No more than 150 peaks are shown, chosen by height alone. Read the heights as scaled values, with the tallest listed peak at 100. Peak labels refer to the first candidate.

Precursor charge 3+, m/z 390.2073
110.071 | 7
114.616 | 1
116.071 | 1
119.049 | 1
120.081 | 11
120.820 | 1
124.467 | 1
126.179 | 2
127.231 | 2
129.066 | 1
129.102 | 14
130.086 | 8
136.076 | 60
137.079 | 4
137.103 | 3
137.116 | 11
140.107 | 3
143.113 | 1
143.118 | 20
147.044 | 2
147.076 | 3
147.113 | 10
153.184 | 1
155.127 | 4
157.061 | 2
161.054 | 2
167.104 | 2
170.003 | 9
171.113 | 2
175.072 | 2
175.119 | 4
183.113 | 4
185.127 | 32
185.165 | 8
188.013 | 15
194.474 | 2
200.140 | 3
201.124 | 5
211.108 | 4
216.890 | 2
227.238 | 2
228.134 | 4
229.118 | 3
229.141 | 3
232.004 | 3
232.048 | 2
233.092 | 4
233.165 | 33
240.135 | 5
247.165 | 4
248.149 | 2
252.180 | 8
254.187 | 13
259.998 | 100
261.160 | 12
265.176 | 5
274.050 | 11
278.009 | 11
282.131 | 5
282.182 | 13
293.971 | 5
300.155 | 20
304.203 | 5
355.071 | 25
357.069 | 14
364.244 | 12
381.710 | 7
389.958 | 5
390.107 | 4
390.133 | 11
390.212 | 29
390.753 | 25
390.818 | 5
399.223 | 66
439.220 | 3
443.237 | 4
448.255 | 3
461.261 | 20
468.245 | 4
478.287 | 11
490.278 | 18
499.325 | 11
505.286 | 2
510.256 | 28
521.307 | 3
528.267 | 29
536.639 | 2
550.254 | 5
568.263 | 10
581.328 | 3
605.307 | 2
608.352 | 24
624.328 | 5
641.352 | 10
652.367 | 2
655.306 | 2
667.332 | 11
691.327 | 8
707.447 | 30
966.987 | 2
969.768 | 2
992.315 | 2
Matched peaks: y1 +R(+10.01) at 185.127 | y2 +D at 300.155 | y3 +V at 399.223 | y4 +E at 528.267 | y5 +Y at 691.327 | b2 +K(+8.01)Q at 265.176 | b3 +V at 364.244 | b4 +N at 478.287 | b5 +Y at 641.352 | y4-H2O at 510.256 | b2-H2O at 247.165 | b2-NH3 at 248.149 | b4-NH3 at 461.261 | b5-NH3 at 624.328 | imm Y at 136.076 | imm Y isotope at 137.079
Top hit: K(+8.01)QVNYEVDR(+10.01) [99%]
Backbone bonds with an ion: 7 of 8 | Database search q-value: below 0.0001 | Protein match: Acetyl-CoA carboxylase 1 (ACACA, Q13085) | Species: Homo sapiens

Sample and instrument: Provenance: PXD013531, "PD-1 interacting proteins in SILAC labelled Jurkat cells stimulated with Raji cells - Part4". organism=Homo sapiens. The study identifies proteins that interact with PD-1 in Jurkat T cells expressing Twin-Strep-tagged PD-1 after contact with SILAC heavy-labelled Raji B cells, expressing or lacking PD-L1, that present the superantigen SEE. Cells were analysed before stimulation and after 2 min of stimulation, in three independent replicates. The sample: strain: Jurkat T cells with heavy-labelled Raji B cells; material: PD-1-OST affinity-purified complexes from cell lysate; extract: Strep-Tactin affinity purification. Protease: trypsin. Instrument used: Orbitrap Fusion Lumos. Charge deconvolution was applied to those fragments whose charge was readable.